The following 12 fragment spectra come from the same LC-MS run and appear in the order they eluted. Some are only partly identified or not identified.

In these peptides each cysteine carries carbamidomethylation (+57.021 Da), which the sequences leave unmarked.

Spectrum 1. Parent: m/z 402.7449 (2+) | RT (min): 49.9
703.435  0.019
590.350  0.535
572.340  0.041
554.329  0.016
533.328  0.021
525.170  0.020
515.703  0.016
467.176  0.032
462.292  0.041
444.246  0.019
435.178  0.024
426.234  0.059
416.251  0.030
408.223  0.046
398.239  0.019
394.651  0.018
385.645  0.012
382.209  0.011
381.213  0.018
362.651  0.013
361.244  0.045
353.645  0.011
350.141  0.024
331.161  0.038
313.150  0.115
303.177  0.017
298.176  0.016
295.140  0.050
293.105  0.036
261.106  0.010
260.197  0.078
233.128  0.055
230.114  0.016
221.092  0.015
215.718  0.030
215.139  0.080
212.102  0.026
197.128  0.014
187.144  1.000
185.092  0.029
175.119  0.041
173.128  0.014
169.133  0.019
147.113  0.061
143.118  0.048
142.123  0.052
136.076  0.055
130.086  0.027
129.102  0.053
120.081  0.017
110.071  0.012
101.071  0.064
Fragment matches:
147.11: y1 +K
260.20: y2 +L
361.24: y3 +T
462.29: y4 +T
533.33: y5 +A
590.35: y6 +G
703.44: y7 +I
215.14: b2 +TI
444.25: b5 +GAT
129.10: y1-H2O
130.09: y1-NH3
572.34: y6-H2O
197.13: b2-H2O
426.23: b5-H2O
187.14: a2
416.25: a5
212.10: internal GAT-H2O
230.11: internal GAT
331.16: internal GATT
ID: TIGATTLK
Match confidence: 0.99
Molecular formula: C35H65N9O12; Bond coverage: 7 of 7; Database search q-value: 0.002

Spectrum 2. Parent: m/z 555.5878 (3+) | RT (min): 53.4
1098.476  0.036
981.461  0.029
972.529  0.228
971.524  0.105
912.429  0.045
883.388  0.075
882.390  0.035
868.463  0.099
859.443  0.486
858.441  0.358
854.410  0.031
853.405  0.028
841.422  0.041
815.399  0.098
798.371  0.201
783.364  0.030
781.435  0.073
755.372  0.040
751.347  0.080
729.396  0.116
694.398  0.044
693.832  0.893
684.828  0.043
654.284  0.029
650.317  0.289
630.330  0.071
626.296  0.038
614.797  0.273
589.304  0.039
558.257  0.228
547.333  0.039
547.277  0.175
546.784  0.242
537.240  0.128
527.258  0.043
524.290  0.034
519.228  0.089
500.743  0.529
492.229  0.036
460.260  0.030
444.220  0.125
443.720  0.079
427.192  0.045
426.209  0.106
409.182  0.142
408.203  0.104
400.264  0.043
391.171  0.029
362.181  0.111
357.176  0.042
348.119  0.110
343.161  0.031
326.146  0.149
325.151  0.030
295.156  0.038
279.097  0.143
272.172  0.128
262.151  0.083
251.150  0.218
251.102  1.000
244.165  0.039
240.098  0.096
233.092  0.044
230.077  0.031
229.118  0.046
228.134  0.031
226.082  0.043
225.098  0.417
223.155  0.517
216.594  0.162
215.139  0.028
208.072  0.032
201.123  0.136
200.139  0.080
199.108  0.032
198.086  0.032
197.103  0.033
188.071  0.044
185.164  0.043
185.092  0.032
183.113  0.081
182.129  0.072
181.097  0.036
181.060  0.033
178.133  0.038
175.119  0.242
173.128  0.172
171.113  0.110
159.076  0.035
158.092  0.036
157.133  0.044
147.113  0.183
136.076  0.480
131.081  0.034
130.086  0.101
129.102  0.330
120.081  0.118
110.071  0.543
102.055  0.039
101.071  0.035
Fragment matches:
175.12: y1 +R
460.26: y3 +RE
589.30: y4 +E
295.16: y4++
815.40: y6 +PE
408.20: y6++
443.72: y7++ +A
500.74: y8++ +N
558.26: y9++ +D
614.80: y10++ +I
693.83: y12++ +AS
279.10: b2 +DY
158.09: y1-NH3
798.37: y6-NH3
492.23: y8-NH3++
1098.48: y9-NH3
684.83: y12-H2O++
251.10: a2
343.16: internal IDN
102.06: imm. E
136.08: imm. Y
ID: DYASIDNAPEERER
Match confidence: 0.85
Runners-up: DYSAIDNAPEERER [0.10]
Two adjacent residues could be the other way round.
Molecular formula: C68H105N21O28; Bond coverage: 9 of 13; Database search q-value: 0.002

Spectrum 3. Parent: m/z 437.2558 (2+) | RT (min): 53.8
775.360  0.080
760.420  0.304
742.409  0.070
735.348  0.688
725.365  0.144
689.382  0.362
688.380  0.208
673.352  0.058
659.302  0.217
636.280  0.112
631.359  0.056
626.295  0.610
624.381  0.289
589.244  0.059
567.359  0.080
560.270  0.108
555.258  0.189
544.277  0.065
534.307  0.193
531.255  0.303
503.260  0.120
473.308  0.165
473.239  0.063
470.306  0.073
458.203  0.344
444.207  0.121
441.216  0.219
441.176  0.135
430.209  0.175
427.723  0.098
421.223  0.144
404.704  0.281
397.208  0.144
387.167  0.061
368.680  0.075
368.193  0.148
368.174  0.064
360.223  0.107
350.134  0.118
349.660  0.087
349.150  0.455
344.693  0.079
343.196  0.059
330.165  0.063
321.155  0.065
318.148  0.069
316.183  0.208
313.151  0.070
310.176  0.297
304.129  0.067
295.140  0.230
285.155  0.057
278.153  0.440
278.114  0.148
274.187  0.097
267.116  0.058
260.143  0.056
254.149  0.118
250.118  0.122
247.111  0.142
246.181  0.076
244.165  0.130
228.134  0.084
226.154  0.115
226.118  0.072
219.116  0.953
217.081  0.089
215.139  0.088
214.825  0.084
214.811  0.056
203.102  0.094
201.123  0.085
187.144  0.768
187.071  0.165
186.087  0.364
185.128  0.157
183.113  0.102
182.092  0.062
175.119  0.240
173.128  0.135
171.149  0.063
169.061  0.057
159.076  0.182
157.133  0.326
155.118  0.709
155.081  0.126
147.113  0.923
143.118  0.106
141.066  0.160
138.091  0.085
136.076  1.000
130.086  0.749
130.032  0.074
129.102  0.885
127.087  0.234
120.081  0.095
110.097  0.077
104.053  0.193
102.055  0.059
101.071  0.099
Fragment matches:
147.11: y1 +K
246.18: y2 +V
360.22: y3 +N
473.31: y4 +L
689.38: y6 +SE
760.42: y7 +A
185.13: b2 +IA
129.10: y1-H2O
130.09: y1-NH3
343.20: y3-NH3
742.41: y7-H2O
254.15: b3-H2O
157.13: a2
244.17: a3
102.06: imm. E
ID: IASELNVK
Match confidence: 0.90
Molecular formula: C38H68N10O13; Bond coverage: 6 of 7; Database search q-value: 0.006

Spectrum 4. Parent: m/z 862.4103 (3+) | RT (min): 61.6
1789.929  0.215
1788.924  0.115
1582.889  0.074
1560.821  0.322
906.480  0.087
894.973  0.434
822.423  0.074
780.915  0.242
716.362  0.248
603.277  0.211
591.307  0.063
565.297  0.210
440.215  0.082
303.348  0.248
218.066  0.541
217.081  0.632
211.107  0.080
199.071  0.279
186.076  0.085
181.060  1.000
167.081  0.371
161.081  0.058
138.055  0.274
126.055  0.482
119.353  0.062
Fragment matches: no assignments
ID: unknown

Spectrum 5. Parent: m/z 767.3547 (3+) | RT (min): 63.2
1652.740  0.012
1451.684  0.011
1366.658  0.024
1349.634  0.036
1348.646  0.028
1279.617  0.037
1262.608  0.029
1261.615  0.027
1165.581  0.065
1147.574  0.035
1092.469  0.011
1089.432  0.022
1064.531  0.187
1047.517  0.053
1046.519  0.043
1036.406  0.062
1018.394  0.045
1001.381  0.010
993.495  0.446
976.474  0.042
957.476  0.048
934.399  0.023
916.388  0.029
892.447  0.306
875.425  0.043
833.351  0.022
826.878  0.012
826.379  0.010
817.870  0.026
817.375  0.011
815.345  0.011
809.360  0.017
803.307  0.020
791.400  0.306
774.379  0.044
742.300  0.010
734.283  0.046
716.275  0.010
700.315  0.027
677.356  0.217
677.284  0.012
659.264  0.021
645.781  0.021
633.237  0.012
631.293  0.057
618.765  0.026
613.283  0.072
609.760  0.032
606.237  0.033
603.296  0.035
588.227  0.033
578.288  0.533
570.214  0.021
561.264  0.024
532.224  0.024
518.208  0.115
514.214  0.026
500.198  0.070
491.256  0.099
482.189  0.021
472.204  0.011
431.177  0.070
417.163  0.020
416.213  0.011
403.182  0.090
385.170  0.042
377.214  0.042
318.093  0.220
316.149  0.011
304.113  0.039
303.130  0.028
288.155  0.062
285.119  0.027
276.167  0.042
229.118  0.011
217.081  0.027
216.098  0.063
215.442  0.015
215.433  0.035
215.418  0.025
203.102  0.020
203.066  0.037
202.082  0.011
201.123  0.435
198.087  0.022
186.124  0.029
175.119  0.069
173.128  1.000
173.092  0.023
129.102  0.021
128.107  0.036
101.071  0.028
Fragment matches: no assignments
ID: unidentified

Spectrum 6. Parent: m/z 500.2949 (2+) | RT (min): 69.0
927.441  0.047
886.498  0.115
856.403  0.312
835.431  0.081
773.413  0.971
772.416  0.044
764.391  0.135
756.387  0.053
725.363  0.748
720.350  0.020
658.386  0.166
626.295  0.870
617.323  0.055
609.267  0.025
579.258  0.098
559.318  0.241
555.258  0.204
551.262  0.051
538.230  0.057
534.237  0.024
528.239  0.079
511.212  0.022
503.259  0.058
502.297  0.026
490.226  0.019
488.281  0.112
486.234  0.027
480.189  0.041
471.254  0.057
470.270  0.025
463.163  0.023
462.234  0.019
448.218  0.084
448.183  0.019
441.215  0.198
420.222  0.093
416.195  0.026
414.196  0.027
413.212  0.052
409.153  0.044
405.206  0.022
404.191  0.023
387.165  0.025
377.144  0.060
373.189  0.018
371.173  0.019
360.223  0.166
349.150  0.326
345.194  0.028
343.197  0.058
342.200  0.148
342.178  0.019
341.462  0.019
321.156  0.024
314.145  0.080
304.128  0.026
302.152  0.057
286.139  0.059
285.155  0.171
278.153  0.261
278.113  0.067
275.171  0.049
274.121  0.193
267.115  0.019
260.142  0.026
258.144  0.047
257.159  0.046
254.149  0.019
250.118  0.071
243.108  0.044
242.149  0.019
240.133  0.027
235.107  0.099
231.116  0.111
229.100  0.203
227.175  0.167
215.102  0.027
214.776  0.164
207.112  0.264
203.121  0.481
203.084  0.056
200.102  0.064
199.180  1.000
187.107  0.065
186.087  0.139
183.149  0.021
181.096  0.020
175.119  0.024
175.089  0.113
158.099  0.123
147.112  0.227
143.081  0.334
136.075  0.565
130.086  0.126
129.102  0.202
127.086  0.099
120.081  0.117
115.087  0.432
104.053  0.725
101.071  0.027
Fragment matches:
147.11: y1 +K
360.22: y3 +NV
488.28: y4 +Q
559.32: y5 +A
658.39: y6 +V
773.41: y7 +D
886.50: y8 +I
227.18: b2 +LI
342.20: b3 +D
129.10: y1-H2O
130.09: y1-NH3
343.20: y3-NH3
470.27: y4-H2O
471.25: y4-NH3
756.39: y7-NH3
199.18: a2
286.14: internal DVA
314.15: internal AQN
342.18: internal QNV
413.21: internal VAQN
414.20: internal DVAQ
101.07: imm. Q
ID: LIDVAQNVK
Match confidence: 0.99
Molecular formula: C44H78N12O14; Bond coverage: 7 of 8; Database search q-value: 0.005

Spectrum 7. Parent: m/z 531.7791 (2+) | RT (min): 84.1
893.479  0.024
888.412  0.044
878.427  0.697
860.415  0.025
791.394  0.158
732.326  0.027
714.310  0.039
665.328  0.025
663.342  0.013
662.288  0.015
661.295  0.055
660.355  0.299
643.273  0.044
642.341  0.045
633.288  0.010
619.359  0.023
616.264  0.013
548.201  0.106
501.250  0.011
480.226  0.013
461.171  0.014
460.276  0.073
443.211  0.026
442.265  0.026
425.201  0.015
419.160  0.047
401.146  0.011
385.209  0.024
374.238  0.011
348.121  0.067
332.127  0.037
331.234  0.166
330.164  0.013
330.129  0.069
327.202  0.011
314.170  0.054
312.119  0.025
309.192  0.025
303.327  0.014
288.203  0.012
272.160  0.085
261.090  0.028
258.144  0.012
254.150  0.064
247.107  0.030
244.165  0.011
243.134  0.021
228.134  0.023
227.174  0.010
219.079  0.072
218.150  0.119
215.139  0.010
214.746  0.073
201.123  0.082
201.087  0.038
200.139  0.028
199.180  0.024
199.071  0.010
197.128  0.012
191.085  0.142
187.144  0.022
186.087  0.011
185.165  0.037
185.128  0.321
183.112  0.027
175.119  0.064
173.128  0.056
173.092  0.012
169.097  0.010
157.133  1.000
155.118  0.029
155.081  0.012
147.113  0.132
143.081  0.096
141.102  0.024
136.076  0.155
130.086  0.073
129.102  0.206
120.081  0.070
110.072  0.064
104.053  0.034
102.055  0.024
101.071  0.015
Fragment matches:
147.11: y1 +K
218.15: y2 +A
331.23: y3 +L
460.28: y4 +E
660.36: y6 +EA
791.39: y7 +M
878.43: y8 +S
185.13: b2 +AL
272.16: b3 +S
732.33: b7
129.10: y1-H2O
130.09: y1-NH3
200.14: y2-H2O
201.12: y2-NH3
442.27: y4-H2O
642.34: y6-H2O
860.42: y8-H2O
254.15: b3-H2O
714.31: b7-H2O
157.13: a2
244.17: a3
173.09: internal EA-CO
191.09: internal SM-CO
201.09: internal EA
215.14: internal EL-CO
219.08: internal SM
243.13: internal EL
261.09: internal ME
312.12: internal EAE-H2O
314.17: internal AEL
330.13: internal EAE
332.13: internal MEA
348.12: internal SME
385.21: internal AELA
419.16: internal SMEA
443.21: internal EAEL
461.17: internal MEAE
102.06: imm. E
104.05: imm. M
ID: ALSMEAELAK
Match confidence: 0.95
Molecular formula: C45H79N11O16S; Bond coverage: 7 of 9; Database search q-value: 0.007

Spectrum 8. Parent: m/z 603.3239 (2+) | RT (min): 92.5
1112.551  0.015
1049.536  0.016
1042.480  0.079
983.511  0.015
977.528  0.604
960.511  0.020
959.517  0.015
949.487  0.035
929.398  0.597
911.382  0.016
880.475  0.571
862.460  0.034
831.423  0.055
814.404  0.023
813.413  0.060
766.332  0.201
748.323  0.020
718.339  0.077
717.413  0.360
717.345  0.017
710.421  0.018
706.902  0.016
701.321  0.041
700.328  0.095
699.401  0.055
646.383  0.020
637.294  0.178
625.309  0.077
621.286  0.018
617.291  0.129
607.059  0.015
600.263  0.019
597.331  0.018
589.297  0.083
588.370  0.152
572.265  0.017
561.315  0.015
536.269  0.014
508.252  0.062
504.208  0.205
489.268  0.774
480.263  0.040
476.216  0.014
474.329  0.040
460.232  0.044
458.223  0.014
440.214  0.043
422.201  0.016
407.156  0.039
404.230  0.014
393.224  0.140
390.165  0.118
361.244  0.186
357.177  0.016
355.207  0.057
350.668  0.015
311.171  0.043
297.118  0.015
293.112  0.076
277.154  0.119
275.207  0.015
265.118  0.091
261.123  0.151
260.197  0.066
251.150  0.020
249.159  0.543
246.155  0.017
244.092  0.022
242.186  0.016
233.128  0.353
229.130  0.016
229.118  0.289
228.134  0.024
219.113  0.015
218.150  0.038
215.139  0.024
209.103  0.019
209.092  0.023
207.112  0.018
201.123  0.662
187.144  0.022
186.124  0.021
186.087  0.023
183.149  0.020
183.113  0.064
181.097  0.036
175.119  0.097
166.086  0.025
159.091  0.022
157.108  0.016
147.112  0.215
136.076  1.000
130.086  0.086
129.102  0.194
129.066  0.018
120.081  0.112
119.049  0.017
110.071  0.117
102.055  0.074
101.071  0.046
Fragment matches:
147.11: y1 +K
260.20: y2 +L
361.24: y3 +T
474.33: y4 +I
588.37: y5 +N
717.41: y6 +E
880.48: y7 +Y
977.53: y8 +P
489.27: y8++
229.12: b2 +VE
129.10: y1-H2O
130.09: y1-NH3
242.19: y2-H2O
699.40: y6-H2O
862.46: y7-H2O
959.52: y8-H2O
480.26: y8-H2O++
600.26: b5-H2O
201.12: a2
187.14: internal IT-CO
215.14: internal IT
228.13: internal NI
233.13: internal PY-CO
244.09: internal EN
261.12: internal PY
265.12: internal YE-CO
293.11: internal YE
357.18: internal ENI
390.17: internal EPY
407.16: internal YEN
458.22: internal ENIT
504.21: internal PYEN
617.29: internal PYENI
718.34: internal PYENIT
102.06: imm. E
136.08: imm. Y
ID: VEPYENITLK
Match confidence: 0.99
Molecular formula: C55H88N12O18; Bond coverage: 8 of 9; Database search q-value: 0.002

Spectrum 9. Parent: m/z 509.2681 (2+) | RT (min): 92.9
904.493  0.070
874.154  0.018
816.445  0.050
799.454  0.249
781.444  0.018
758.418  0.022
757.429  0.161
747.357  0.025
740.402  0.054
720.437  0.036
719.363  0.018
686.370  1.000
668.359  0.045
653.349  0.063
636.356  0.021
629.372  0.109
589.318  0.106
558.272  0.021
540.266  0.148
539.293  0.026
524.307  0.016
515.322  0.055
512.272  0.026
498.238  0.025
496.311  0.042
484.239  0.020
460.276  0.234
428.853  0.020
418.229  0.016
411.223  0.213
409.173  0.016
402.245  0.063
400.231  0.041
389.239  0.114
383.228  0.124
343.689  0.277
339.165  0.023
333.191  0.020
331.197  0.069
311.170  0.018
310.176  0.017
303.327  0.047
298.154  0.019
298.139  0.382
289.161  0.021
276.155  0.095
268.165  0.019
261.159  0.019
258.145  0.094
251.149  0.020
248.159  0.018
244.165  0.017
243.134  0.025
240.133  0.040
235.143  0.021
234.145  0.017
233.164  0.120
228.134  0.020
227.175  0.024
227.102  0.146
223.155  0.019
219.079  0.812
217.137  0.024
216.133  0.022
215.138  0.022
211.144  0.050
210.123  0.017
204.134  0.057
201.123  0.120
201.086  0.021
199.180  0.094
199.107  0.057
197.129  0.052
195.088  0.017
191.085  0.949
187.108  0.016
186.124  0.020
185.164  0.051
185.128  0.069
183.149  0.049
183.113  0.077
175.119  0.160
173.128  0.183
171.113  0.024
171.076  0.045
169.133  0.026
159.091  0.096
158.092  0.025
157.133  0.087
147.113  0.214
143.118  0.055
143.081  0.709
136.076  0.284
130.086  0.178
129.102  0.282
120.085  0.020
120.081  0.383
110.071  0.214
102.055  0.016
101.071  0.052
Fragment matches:
147.11: y1 +K
276.16: y2 +E
389.24: y3 +L
460.28: y4 +A
589.32: y5 +E
686.37: y6 +P
343.69: y6++
799.45: y7 +L
400.23: y7++
219.08: b2 +SM
129.10: y1-H2O
130.09: y1-NH3
258.15: y2-H2O
668.36: y6-H2O
781.44: y7-H2O
191.09: a2
157.13: internal AL-CO
183.15: internal LP-CO
185.13: internal AL
199.11: internal PE-CO
201.09: internal EA
211.14: internal LP
215.14: internal LE-CO
227.10: internal PE
243.13: internal LE
298.14: internal PEA
411.22: internal LPEA
540.27: internal PEALE
102.06: imm. E
ID: SMLPEALEK
Match confidence: 0.98
Molecular formula: C44H76N10O15S; Bond coverage: 7 of 8; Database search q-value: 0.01

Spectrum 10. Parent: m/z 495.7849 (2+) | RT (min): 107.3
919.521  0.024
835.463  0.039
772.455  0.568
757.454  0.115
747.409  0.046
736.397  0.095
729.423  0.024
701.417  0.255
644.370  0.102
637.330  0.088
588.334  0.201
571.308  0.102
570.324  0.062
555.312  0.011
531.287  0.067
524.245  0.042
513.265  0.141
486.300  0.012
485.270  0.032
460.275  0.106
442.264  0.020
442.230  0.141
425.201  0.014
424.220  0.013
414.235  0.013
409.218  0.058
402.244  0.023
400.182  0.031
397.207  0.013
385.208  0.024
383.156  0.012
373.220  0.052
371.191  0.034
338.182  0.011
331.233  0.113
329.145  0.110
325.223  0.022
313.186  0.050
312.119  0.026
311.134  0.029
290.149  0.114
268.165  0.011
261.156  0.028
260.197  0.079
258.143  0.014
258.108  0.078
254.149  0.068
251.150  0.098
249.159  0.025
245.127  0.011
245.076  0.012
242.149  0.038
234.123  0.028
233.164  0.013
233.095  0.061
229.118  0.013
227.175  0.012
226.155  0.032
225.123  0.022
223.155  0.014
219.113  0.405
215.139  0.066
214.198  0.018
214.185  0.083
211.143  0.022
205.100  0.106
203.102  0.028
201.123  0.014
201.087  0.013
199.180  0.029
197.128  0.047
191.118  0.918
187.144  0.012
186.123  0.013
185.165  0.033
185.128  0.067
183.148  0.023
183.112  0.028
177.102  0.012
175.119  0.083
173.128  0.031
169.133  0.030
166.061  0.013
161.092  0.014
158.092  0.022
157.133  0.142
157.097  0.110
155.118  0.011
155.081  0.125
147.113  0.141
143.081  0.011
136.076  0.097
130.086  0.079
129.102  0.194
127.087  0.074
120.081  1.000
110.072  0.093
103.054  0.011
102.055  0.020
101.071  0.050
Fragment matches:
147.11: y1 +K
260.20: y2 +L
331.23: y3 +A
460.28: y4 +E
588.33: y5 +Q
701.42: y6 +I
772.46: y7 +A
919.52: y8 +F
219.11: b2 +AF
290.15: b3 +A
531.29: b5 +IQ
129.10: y1-H2O
130.09: y1-NH3
442.26: y4-H2O
570.32: y5-H2O
571.31: y5-NH3
191.12: a2
157.13: internal AI-CO
185.13: internal AI
201.09: internal EA
242.15: internal IQ
258.11: internal QE
311.13: internal QEA-H2O
313.19: internal AIQ
329.15: internal QEA
371.19: internal IQE
442.23: internal AIQE
101.07: imm. Q
102.06: imm. E
120.08: imm. F
ID: AFAIQEALK
Match confidence: 0.75
Runners-up: AFAIQEAIK [0.25]
These differ only by I and L, which have the same mass.

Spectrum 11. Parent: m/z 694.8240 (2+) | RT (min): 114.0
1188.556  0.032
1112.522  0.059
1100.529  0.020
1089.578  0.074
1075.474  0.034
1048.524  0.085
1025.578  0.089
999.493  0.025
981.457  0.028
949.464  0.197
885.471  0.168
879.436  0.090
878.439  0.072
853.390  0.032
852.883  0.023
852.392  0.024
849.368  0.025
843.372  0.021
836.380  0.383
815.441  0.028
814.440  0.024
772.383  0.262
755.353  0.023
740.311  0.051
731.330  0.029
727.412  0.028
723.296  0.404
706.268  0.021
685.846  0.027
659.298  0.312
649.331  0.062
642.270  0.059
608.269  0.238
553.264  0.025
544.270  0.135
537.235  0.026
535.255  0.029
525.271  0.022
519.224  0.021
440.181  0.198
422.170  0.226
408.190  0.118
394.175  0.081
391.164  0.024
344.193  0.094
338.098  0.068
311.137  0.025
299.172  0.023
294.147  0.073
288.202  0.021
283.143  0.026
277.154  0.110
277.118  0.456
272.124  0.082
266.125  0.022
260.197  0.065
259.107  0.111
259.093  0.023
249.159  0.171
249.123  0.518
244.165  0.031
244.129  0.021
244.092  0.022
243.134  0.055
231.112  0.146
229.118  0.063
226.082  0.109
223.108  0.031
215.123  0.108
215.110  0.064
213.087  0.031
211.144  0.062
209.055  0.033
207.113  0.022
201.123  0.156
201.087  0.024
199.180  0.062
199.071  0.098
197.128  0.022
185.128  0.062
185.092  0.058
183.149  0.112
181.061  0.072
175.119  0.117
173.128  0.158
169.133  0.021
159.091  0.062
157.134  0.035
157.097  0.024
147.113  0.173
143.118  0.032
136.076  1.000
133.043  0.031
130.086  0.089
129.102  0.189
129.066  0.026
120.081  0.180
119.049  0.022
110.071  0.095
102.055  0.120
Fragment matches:
147.11: y1 +K
608.27: y5
723.30: y6 +D
836.38: y7 +I
949.46: y8 +L
1112.52: y9 +Y
277.12: b2 +EF
440.18: b3 +Y
553.26: b4 +L
129.10: y1-H2O
130.09: y1-NH3
706.27: y6-NH3
259.11: b2-H2O
422.17: b3-H2O
535.26: b4-H2O
102.06: a1
249.12: a2
525.27: a4
201.12: internal ID-CO
226.08: internal EN-H2O
229.12: internal ID
244.09: internal EN
249.16: internal YL-CO
277.15: internal YL
283.14: internal FY-CO
311.14: internal FY
120.08: imm. F
136.08: imm. Y
ID: EFYLIDSENMK
Match confidence: 0.95
Molecular formula: C62H93N13O21S; Bond coverage: 6 of 10; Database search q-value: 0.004

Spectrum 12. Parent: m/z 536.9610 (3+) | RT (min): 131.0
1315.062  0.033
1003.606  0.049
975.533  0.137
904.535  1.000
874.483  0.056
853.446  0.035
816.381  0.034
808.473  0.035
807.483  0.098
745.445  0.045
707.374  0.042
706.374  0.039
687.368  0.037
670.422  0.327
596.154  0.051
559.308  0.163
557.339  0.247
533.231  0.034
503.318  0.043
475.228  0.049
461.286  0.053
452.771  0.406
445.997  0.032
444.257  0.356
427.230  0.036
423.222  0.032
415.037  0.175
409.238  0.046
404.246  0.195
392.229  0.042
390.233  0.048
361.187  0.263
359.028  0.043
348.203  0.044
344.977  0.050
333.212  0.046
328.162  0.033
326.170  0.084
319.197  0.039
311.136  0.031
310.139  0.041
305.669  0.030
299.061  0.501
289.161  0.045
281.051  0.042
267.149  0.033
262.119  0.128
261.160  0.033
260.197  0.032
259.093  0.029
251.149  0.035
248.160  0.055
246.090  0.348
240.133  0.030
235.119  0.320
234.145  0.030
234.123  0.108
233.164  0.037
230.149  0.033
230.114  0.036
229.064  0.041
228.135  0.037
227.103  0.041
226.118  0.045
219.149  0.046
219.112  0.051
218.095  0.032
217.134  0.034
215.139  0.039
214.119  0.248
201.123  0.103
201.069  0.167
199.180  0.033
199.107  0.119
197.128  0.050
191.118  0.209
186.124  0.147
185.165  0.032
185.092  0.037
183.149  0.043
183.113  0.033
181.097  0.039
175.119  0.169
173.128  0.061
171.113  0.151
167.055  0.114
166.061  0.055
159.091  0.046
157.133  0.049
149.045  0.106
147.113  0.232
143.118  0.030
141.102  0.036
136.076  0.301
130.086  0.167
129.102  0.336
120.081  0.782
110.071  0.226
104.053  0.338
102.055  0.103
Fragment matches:
175.12: y1 +R
444.26: y4 +PAT
557.34: y5 +I
670.42: y6 +L
807.48: y7 +H
404.25: y7++
904.54: y8 +P
452.77: y8++
1003.61: y9 +V
246.09: b2 +MN
427.23: y4-NH3
214.12: y4-NH3++
229.06: b2-NH3
218.10: a2
197.13: internal VP
234.12: internal NF-CO
235.12: internal PH
251.15: internal HL
262.12: internal NF
328.16: internal NVN
348.20: internal PHL
361.19: internal VNF
461.29: internal PHLI
475.23: internal NVNF
104.05: imm. M
110.07: imm. H
120.08: imm. F
ID: MNVNFVPHLIPATR
Match confidence: 0.99
Molecular formula: C73H117N21O18S; Bond coverage: 8 of 13; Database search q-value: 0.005

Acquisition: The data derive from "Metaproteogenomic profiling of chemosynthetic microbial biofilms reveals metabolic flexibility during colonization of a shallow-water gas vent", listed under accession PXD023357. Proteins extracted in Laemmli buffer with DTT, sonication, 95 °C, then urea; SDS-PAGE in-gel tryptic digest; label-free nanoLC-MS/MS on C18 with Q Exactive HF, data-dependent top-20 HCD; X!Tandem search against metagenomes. The sample: organism: microbial mat metagenome (Epsilon- and Gammaproteobacteria); material: filamentous microbial biofilm; setting: shallow-water marine gas vent, about 3 m depth; extract: total protein, Laemmli buffer and urea, in-gel trypsin digest; method: label-free nanoLC-MS/MS, C18, Q Exactive HF, data-dependent acquisition. Peptides were generated by digestion with trypsin.